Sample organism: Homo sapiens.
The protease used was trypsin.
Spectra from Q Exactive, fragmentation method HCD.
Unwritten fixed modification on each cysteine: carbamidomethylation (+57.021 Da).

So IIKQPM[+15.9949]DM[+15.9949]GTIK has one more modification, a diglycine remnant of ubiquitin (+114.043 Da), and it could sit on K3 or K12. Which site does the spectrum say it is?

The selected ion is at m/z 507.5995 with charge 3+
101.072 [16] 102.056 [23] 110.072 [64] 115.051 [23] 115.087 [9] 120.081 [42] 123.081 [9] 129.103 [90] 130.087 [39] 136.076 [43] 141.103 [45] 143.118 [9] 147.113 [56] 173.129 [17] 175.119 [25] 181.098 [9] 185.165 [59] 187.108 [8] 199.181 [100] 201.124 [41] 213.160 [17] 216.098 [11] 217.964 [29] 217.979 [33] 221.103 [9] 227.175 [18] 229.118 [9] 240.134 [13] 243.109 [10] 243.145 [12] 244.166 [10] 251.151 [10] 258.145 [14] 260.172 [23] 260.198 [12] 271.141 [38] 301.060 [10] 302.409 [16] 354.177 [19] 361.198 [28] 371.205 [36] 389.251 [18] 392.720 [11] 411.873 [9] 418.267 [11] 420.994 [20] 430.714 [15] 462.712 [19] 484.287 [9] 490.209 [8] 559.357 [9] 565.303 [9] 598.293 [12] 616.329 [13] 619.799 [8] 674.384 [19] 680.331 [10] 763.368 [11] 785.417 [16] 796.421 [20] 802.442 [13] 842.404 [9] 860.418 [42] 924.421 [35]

K3 fits y1 at 147.113, y8++ at 462.712 and y8 at 924.421; the alternative, K12, fails to. site: K3 | peptide: IIK[+114.0429]QPM[+15.9949]DM[+15.9949]GTIK.

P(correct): 99%
Explained peaks:
199.181 a2
129.103 y1-H2O
147.113 y1
860.418 y8-CH4SO
201.124 y4-NH3++
130.087 y1-NH3
924.421 y8
462.712 y8++
227.175 b2
101.072 Imm-Q
430.714 y8-CH4SO++
616.329 y6-CH4SO
260.198 y2
418.267 y4
763.368 y7-CH4SO
680.331 y6
565.303 y5
484.287 internal-IK[+114.0429]Q